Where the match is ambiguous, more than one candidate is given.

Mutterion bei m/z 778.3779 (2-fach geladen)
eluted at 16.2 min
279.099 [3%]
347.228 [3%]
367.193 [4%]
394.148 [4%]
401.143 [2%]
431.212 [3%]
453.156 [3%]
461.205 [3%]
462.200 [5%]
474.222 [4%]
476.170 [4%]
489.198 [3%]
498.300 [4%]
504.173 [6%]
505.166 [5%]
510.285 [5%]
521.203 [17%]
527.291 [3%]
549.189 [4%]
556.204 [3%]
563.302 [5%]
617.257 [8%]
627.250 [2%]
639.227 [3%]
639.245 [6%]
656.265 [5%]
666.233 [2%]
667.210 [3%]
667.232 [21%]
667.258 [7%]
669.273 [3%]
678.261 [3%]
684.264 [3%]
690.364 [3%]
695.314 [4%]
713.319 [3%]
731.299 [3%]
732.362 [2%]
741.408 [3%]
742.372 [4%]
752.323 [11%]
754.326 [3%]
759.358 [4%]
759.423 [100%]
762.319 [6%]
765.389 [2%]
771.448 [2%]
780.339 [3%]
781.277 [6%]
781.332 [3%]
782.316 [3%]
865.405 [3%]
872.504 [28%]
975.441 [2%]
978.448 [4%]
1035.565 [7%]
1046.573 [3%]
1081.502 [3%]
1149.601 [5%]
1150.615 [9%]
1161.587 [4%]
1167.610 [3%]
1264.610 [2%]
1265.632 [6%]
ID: GAYDNYIPVSELSK
P(correct): 90%
Chemical formula: C70H106N16O24
Explained intensity: 53%
Bonds covered: 6 of 13
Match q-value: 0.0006
Protein: Cylicin-2 (Cylc2, A0A571BEE2)
Measured neutral mass: 1554.741 Da
Ion assignments: internal YD (279.099), y3 (347.228), b5-NH3 (504.173), b5 (521.203), internal YDNY (556.204), y5 (563.302), a6 (656.265), b6-NH3 (667.232), b6 (684.264), y7-H2O (741.408), y7 (759.423), y8 (872.504), b9-H2O (975.441), y9 (1035.565), y10 (1149.601)

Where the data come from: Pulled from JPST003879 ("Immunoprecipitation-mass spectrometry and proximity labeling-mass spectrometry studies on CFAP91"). The specimen is from Mus musculus. Experimental condition: method: nanoLC-MS/MS, timsTOF Pro. Protease: trypsin.